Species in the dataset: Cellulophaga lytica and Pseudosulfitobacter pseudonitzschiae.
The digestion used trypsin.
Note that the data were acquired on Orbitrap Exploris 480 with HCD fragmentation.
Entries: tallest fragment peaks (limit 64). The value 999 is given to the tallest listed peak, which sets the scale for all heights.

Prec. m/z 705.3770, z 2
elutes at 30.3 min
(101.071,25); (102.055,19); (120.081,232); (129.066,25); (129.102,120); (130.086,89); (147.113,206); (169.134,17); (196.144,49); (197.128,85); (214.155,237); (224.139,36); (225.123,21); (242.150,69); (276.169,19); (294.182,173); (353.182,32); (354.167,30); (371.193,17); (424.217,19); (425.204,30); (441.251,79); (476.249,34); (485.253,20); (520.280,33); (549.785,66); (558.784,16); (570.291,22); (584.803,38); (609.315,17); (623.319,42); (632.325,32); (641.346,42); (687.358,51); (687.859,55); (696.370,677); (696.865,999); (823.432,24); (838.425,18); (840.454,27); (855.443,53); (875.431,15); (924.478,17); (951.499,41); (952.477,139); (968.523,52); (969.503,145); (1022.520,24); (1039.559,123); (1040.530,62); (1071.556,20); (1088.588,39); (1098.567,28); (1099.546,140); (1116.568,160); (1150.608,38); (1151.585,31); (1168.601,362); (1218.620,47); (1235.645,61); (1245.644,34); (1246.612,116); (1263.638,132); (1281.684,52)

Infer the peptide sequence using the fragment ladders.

The neutral mass calculated from the precursor m/z 705.3770 and charge 2+ is 1408.739 Da.

From the C-terminus, the y series, with water plus one proton (19.018) as its origin:
y1 147.113: +128.095 = K
y2 294.182: +147.069 = F
y3 441.251: +147.069 = F
y4 570.291: +129.040 = E
y6 855.443: +285.152 = a gap that may be E + R, or V + W (this step gives no order)
y7 968.523: +113.080 = L/I
y8 1039.559: +71.036 = A
y9 1168.601: +129.042 = E
y10 1281.684: +113.083 = L/I
Beyond the last y ion, up to the whole peptide (MH+): 128.06 = Q

Reading the b ions from the N-terminus, with a proton (1.007) as the start:
b2 242.150: +241.143 = a gap that may be L/I + Q (this step gives no order)
b3 371.193: +129.043 = E
b? 840.454: +469.261 = a stretch of undetermined residues
b? 969.503: +129.049 = E
b? 1116.568: +147.065 = F
b? 1263.638: +147.070 = F
Last b -> MH+ - H2O (whole peptide): 128.10 = K

From these steps alone: QLEAL(285.152 Da)EFFK. Each L may be isoleucine.

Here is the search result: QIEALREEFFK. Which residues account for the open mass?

285.152 = RE (calculated 285.144)
Calculated mass 1408.735 Da; observed 1408.739 Da.

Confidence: near certain
Marked peaks: precursor-NH3^2+ (696.87) | precursor-H2O^2+ (696.37) | y9 (1168.60) | a2 (214.16) | Imm-F (120.08) | y1 (147.11) | y2 (294.18) | b9 (1116.57) | b8 (969.50) | b9-NH3 (1099.55) | b8-NH3 (952.48) | b10 (1263.64) | y8 (1039.56) | y1-H2O (129.10) | b10-NH3 (1246.61) | y1-NH3 (130.09) | y3 (441.25) | b2 (242.15) | b9-H2O^2+ (549.79) | a10 (1235.65) | y6 (855.44) | y10 (1281.68) | y7 (968.52) | y10^2+ (641.35) | b10-H2O^2+ (623.32) | b8-H2O (951.50) | y9^2+ (584.80) | b2-H2O (224.14) | b8-H2O^2+ (476.25) | y8^2+ (520.28) | b3-H2O (353.18) | b10^2+ (632.33) | y9-NH3 (1151.59) | b3-NH3 (354.17) | b4-NH3 (425.20) | b9-H2O (1098.57) | b7 (840.45) | a1 (101.07) | y8-NH3 (1022.52) | b7-NH3 (823.43) | y4 (570.29) | b2-NH3 (225.12) | b8^2+ (485.25) | y2-H2O (276.17) | Imm-E (102.06) | b4-H2O (424.22) | b3 (371.19) | b9^2+ (558.78)